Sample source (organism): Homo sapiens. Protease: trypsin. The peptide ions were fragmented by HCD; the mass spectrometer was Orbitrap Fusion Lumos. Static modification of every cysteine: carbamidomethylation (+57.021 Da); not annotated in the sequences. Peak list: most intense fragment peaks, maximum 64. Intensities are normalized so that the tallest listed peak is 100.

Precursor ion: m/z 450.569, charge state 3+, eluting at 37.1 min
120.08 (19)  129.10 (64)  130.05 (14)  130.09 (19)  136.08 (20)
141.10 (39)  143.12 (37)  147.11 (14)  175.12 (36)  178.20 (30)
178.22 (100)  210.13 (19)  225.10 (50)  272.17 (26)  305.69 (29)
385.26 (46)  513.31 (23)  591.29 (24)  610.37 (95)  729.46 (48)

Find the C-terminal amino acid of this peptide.
Arginine, i.e. R.

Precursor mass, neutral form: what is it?
The value is 1348.685 Da, the product of (m/z − 1.00728) and 3.

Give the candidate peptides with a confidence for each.
SHDGK[GG]TPQLPR (confidence 0.99)

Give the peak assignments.
- 610.37: y5
- 225.10: b2
- 385.26: y3
- 175.12: y1
- 305.69: y5²⁺
- 272.17: y2
- 513.31: y4